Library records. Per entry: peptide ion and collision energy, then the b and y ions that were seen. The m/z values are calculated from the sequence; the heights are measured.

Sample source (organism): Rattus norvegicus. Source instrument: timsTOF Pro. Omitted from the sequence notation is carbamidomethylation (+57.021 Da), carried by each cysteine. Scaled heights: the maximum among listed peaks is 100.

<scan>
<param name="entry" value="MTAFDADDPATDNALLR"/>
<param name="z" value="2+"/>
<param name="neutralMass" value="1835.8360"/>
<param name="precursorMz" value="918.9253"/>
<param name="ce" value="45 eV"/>
<masses>233.10 401.29 451.20 472.32 566.23 637.27 701.39 802.44 970.53 1085.56 1200.59 1271.62 1386.65 1533.72</masses>
<heights>78.9 42.3 46.1 81.7 66.4 40.4 24.0 23.1 100.0 33.6 12.5 43.3 51.0 79.8</heights>
<assignment>"b2" "y3" "b4" "y4" "b5" "b6" "y6" "y7" "y9" "y10" "y11" "y12" "y13" "y14"</assignment>
</scan>

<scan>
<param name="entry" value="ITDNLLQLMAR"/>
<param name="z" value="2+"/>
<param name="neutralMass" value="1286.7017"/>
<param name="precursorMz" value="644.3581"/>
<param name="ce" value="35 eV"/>
<masses>330.17 444.21 490.28 618.34 670.38 731.42 844.51 958.55 1073.58 1174.62</masses>
<heights>42.7 63.4 72.0 65.9 54.9 100.0 52.4 46.3 65.9 69.5</heights>
<assignment>"b3" "b4" "y4" "y5" "b6" "y6" "y7" "y8" "y9" "y10"</assignment>
</scan>

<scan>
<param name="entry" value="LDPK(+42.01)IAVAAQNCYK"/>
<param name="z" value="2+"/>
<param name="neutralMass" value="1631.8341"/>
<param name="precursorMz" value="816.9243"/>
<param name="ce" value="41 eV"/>
<masses>229.12 310.18 326.17 470.21 496.28 584.25 609.36 680.40 712.31 779.47 783.35 850.50 854.38 921.54 953.45 1024.49 1137.57 1307.68 1323.67 1404.73</masses>
<heights>18.6 43.3 15.6 27.7 43.3 35.9 77.9 61.0 30.3 26.4 56.7 23.8 71.4 25.1 29.0 100.0 61.5 10.0 28.1 6.5</heights>
<assignment>"b2" "y2" "b3" "y3" "b4" "y4" "b5" "b6" "y5" "b7" "y6" "b8" "y7" "b9" "y8" "y9" "y10" "y11" "b12" "y12"</assignment>
</scan>

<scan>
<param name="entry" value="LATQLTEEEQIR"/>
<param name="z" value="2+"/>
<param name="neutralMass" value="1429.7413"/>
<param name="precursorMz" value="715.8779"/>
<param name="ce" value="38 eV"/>
<masses>286.18 414.23 416.26 527.32 545.30 674.35 803.39 904.44 1015.49 1017.52 1145.58 1246.63</masses>
<heights>63.8 75.0 27.6 7.8 28.4 45.7 62.9 100.0 20.7 76.7 38.8 45.7</heights>
<assignment>"b3" "b4" "y3" "b5" "y4" "y5" "y6" "y7" "b9" "y8" "y9" "y10"</assignment>
</scan>

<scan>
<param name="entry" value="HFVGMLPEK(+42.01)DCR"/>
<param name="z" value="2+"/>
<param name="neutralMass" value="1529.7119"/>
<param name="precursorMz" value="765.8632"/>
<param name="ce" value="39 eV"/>
<masses>285.13 335.15 384.20 441.22 450.18 572.26 620.28 685.35 749.32 846.38 911.44 959.46 1081.55 1090.50 1147.52 1196.58 1246.59 1393.66</masses>
<heights>69.3 48.5 84.7 23.4 17.9 47.8 38.7 50.3 15.0 100.0 10.2 23.7 8.0 26.3 25.5 14.2 25.2 20.4</heights>
<assignment>"b2" "y2" "b3" "b4" "y3" "b5" "y4" "b6" "y5" "y6" "b8" "y7" "b9" "y8" "y9" "b10" "y10" "y11"</assignment>
</scan>

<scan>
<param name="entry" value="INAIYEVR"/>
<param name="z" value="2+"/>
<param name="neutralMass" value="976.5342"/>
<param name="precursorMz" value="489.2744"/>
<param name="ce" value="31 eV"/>
<masses>274.19 299.17 566.29 679.38 750.41 864.46</masses>
<heights>60.4 46.8 46.1 100.0 30.2 32.0</heights>
<assignment>"y2" "b3" "y4" "y5" "y6" "y7"</assignment>
</scan>

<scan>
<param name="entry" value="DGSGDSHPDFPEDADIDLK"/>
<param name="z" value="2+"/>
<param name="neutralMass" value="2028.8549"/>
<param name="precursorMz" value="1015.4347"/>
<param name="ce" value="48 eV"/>
<masses>488.31 519.17 656.23 674.37 753.28 868.31 1015.38 1015.49 1374.64</masses>
<heights>30.0 100.0 34.5 54.5 43.6 80.0 71.8 24.5 10.0</heights>
<assignment>"y4" "b6" "b7" "y6" "b8" "b9" "b10" "y9" "y12"</assignment>
</scan>

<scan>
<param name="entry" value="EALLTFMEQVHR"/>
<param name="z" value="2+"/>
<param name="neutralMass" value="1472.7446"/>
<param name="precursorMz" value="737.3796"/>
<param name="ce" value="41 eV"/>
<masses>312.18 314.17 411.25 427.26 528.30 539.30 668.35 675.37 799.39 946.46 1047.50 1063.51 1160.59 1162.58 1273.67 1299.64</masses>
<heights>26.6 71.0 32.7 73.4 26.6 51.9 84.6 5.1 100.0 40.2 56.1 16.8 66.4 17.8 28.5 10.7</heights>
<assignment>"y2" "b3" "y3" "b4" "b5" "y4" "y5" "b6" "y6" "y7" "y8" "b9" "y9" "b10" "y10" "b11"</assignment>
</scan>

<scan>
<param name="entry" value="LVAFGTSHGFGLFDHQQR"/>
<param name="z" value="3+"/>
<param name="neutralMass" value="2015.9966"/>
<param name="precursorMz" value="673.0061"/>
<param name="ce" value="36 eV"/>
<masses>284.20 431.24 472.24 568.30 574.29 602.80 671.33 683.32 714.84 765.37 793.88 793.89 830.39 867.41 902.93 943.47 952.46 1000.50 1074.54 1147.56 1204.59</masses>
<heights>31.0 33.7 39.1 24.5 50.0 38.6 54.9 45.7 69.6 67.4 31.0 12.0 7.1 33.7 100.0 13.6 25.0 24.5 14.1 21.7 16.8</heights>
<assignment>"b3" "y3" "y7(2+)" "y4" "y9(2+)" "y10(2+)" "y11(2+)" "y5" "y12(2+)" "y13(2+)" "y14(2+)" "b15(2+)" "y6" "y15(2+)" "y16(2+)" "y7" "y17(2+)" "y8" "b11" "y9" "y10"</assignment>
</scan>

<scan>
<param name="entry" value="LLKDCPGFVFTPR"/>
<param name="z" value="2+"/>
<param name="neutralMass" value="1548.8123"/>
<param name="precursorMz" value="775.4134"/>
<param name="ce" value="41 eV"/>
<masses>373.22 470.30 520.29 619.36 630.33 766.42 784.40 823.45 920.50 1080.53 1195.56 1323.65 1436.74</masses>
<heights>46.0 33.0 32.4 14.8 27.8 16.5 14.8 25.0 100.0 37.5 5.7 11.4 10.8</heights>
<assignment>"y3" "b4" "y4" "y5" "b5" "y6" "b7" "y7" "y8" "y9" "y10" "y11" "y12"</assignment>
</scan>

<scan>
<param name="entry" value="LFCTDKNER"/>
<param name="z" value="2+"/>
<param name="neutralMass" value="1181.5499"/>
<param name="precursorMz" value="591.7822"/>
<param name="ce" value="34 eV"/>
<masses>418.20 421.19 546.30 637.27 661.33 762.37 765.36 879.40 922.40 1069.47</masses>
<heights>61.9 65.1 49.2 16.7 51.6 70.7 54.0 16.7 100.0 31.7</heights>
<assignment>"y3" "b3" "y4" "b5" "y5" "y6" "b6" "b7" "y7" "y8"</assignment>
</scan>

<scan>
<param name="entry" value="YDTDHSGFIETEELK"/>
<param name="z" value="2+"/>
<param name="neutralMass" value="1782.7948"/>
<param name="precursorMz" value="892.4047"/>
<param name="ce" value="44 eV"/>
<masses>260.20 279.10 389.24 495.17 518.28 619.33 632.23 719.26 748.37 776.28 861.46 923.35 1008.52 1036.44 1065.55 1152.58 1165.48 1266.53 1289.64 1395.57 1404.66 1524.61</masses>
<heights>70.3 90.9 56.2 78.5 47.1 94.2 56.2 9.9 49.6 43.8 71.9 100.0 58.7 70.3 24.0 58.7 30.6 7.4 35.5 36.4 8.3 38.8</heights>
<assignment>"y2" "b2" "y3" "b4" "y4" "y5" "b5" "b6" "y6" "b7" "y7" "b8" "y8" "b9" "y9" "y10" "b10" "b11" "y11" "b12" "y12" "b13"</assignment>
</scan>

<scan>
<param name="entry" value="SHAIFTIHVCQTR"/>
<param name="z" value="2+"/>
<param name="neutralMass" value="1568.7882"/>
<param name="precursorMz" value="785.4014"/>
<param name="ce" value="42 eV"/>
<masses>225.10 296.14 409.22 556.29 564.26 657.34 663.32 770.42 800.38 907.48 913.47 1006.55 1014.51 1161.58 1274.67 1345.70</masses>
<heights>97.7 69.5 31.3 39.7 53.4 44.3 100.0 34.4 37.4 61.8 51.1 26.7 48.9 39.7 26.0 9.2</heights>
<assignment>"b2" "b3" "b4" "b5" "y4" "b6" "y5" "b7" "y6" "b8" "y7" "b9" "y8" "y9" "y10" "y11"</assignment>
</scan>